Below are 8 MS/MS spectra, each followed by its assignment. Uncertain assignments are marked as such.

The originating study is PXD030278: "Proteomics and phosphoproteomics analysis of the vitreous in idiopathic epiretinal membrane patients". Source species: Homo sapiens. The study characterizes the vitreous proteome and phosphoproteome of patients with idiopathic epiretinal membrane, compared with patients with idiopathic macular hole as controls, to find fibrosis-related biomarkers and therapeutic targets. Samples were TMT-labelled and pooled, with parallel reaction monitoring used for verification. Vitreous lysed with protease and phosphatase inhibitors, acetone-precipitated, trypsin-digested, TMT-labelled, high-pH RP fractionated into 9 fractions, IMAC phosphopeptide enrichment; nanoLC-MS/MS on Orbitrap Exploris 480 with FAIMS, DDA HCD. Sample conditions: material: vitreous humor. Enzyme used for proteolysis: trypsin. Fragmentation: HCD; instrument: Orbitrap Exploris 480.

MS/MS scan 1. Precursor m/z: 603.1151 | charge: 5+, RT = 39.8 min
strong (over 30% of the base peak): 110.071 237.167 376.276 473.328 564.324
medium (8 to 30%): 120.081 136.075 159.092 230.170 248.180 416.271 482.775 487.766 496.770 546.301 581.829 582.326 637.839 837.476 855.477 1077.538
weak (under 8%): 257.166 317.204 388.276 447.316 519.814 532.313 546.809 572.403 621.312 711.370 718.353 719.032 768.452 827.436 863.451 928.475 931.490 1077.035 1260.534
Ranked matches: no peptide assigned
Observed mass: 3010.539 Da

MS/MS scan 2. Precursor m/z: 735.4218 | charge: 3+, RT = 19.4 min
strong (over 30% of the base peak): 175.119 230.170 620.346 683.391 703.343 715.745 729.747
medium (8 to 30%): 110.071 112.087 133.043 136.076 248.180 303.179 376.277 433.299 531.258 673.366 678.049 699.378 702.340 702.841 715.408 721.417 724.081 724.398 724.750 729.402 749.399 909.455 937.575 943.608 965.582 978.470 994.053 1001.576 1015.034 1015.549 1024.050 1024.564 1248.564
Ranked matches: {"(tmt)-QK(tmt)VEPLRAELQEGAR and a sodium ion in place of a proton (+21.982 Da), position not fixed by the fragments": 0.40}
Observed mass: 2203.244 Da
Assignments:
y1 175.12
y3 303.18
y6 673.37
y11^2+ 620.35
b4 965.58
precursor-NH3^3+ 729.75
imm R-NH3 112.09
cleaved tag 230.17

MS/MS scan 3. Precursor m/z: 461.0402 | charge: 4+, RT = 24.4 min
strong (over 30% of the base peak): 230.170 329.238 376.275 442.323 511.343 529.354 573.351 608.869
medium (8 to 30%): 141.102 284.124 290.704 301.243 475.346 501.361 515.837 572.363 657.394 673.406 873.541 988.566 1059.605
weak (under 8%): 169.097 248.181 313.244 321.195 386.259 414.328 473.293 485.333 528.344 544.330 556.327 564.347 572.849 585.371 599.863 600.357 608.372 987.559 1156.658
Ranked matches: {"(tmt)-VLSPADK(tmt)T(-h2o)NVK(tmt)": 0.45, "(tmt)-VLSPAD(-h2o)K(tmt)TNVK(tmt)": 0.45}
The site of the modification is ambiguous.
Protein: Hemoglobin subunit alpha (HBA1, P69905)
Residues: 2-12
Observed mass: 1840.132 Da
Assignments (best match):
y1 376.28
y2 475.35
y6^2+ 572.85
y7^2+ 608.37
b1 329.24
b2 442.32
b3 529.35
b7^2+ 585.37
y3-NH3 572.36
y6-NH3^2+ 564.35
y7-NH3^2+ 599.86
b3-H2O 511.34
a1 301.24
a2 414.33
a3 501.36
internal PA-CO 141.10
internal PA 169.10
internal PAD 284.12
internal DK(tmt) 473.29
internal ADK(tmt) 544.33
internal DK(tmt)T(-h2o) 556.33
cleaved tag 230.17

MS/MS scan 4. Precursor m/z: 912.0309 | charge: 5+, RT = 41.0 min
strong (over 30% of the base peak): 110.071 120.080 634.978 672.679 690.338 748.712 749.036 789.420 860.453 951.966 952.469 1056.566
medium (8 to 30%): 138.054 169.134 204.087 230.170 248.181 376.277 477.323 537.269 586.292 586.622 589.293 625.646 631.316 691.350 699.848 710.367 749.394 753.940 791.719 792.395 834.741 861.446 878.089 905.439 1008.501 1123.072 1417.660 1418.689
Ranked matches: {"(tmt)-EGDK(tmt)EEDHAGTFQIIDEEETQFMSNC(cam)PVAVTESTPR with an M+1 precursor": 0.85}
Modified residues: a TMT 6/10/11-plex tag on the N-terminus, a TMT 6/10/11-plex tag on K4 and carbamidomethylation on C26
Bond coverage: 14 of 35
Protein: Spondin-1 (SPON1, Q9HCB6)
Residues: 103-138
Observed mass: 4555.118 Da (M+1 peak)
Assignments:
y5 589.29
y6 690.34
y7 789.42
y8 860.45
y10 1056.57
y13 1417.66
b7^2+ 631.32
b8^2+ 699.85
b13^2+ 951.97
b13^3+ 634.98
b14^2+ 1008.50
b14^3+ 672.68
b15^3+ 710.37
b16^3+ 748.71
b17^3+ 791.72
b18^3+ 834.74
imm H 110.07
imm F 120.08
cleaved tag 230.17
b13^2+ isotope 952.47

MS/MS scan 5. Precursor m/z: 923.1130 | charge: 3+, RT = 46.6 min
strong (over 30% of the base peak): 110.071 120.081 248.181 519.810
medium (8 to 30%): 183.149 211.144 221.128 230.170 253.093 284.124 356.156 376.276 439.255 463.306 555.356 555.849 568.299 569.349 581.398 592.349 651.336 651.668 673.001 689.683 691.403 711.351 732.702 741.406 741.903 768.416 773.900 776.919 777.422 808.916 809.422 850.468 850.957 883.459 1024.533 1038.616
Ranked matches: {"(tmt)-LVRPEVDVM(ox)C(cam)TAFHDNEETFL": 0.55}
Observed mass: 2766.317 Da
Assignments:
b7 1038.62
b7^2+ 519.81
b8^2+ 569.35
b12^2+ 808.92
b3-NH3 581.40
imm H 110.07
imm F 120.08
cleaved tag 230.17

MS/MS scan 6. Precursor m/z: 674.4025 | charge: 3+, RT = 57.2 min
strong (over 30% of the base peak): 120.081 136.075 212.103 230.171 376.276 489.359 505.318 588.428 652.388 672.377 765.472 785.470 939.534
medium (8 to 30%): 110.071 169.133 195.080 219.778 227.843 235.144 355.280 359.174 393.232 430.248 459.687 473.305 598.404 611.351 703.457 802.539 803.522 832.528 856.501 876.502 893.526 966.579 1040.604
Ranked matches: {"(tmt)-VK(succ)DLATVYVDVLK(tmt)": 0.90}
Modified residues: a TMT 6/10/11-plex tag on the N-terminus, succinylation on K2 and a TMT 6/10/11-plex tag on K13
Bond coverage: 7 of 12
Protein: Apolipoprotein A-I (APOA1, P02647)
Residues: 35-47
Observed mass: 2020.186 Da
Assignments:
y1 376.28
y2 489.36
y3 588.43
y4 703.46
b3 672.38
b4^2+ 393.23
b5 856.50
b6-H2O 939.53
imm Y 136.08
cleaved tag 230.17

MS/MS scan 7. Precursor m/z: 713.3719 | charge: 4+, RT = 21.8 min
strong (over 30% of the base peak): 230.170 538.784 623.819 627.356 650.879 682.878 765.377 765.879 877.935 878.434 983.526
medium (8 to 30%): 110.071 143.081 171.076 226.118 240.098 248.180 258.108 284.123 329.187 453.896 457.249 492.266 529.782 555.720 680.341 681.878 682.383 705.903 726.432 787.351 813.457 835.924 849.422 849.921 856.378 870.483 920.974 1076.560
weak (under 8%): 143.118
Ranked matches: not identified
Observed mass: 2849.458 Da

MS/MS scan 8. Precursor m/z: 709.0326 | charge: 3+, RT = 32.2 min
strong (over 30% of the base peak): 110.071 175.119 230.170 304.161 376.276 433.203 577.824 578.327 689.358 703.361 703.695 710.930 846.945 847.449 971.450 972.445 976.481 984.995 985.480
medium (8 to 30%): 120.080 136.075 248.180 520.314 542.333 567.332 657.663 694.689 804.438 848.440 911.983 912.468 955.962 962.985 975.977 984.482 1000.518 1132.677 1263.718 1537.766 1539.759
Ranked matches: {"(tmt)-K(tmt)TSLEDFYLDEER, carrying a sodium ion in place of a proton (+21.982 Da) at an undetermined site": 0.40}
Observed mass: 2124.076 Da
Assignments:
y1 175.12
y2 304.16
y3 433.20
y7 971.45
b5^2+ 520.31
b6^2+ 577.82
b10^2+ 846.95
precursor-NH3^3+ 703.36
imm F 120.08
imm Y 136.08
cleaved tag 230.17
b6^2+ isotope 578.33
precursor-NH3^3+ isotope 703.70
y7 isotope 972.45